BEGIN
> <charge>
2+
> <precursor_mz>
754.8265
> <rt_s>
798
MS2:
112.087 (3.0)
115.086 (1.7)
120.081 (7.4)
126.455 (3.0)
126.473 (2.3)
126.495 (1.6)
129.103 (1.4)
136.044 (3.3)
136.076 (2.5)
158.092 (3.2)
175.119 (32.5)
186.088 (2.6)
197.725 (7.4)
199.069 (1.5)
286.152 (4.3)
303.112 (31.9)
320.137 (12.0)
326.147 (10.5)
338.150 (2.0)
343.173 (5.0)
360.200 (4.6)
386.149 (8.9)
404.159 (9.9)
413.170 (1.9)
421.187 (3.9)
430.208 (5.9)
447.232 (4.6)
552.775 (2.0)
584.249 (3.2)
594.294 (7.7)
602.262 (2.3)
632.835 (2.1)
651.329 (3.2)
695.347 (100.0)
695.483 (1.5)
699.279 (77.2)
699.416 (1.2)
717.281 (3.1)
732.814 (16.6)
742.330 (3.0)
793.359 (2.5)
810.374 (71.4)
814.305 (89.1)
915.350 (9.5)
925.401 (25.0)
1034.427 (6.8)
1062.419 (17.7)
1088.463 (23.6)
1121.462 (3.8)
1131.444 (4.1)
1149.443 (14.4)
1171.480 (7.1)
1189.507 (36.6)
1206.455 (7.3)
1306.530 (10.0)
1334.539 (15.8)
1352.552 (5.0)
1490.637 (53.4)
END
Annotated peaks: 175.119 y1 +R, 360.200 y3 +GQ, 447.232 y4 +S, 594.294 y5 +F, 695.347 y6 +T, 810.374 y7 +D, 925.401 y8 +D, 1088.463 y9 +Y, 1189.507 y10 +T, 320.137 b2 +M[Dioxidation]R, 421.187 b3 +T, 584.249 b4 +Y, 699.279 b5 +D, 814.305 b6 +D, 915.350 b7 +T, 1062.419 b8 +F, 1149.443 b9 +S, 1334.539 b11 +GQ, 158.092 y1-NH3, 286.152 y2-NH3, 343.173 y3-NH3, 430.208 y4-NH3, 303.112 b2-NH3, 404.159 b3-NH3, 1131.444 b9-H2O, 136.044 a1, 1034.427 a8, 1121.462 a9, 1306.530 a11, 186.088 internal GQ, 112.087 immonium R-NH3, 120.081 immonium F, 136.076 immonium Y
Leading candidate: M[Dioxidation]RTYDDTFSGQR
Posterior probability: 0.40
Observed mass: 1507.638 Da

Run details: Source species: Sordaria macrospora. The sample: strain: R19027 (wild type); genotype: wild type; genome: PRJNA391581; material: mycelium; time: 7 days; medium: BMM liquid medium; method: trypsin digestion, pH 8. Proteolytic enzyme: trypsin.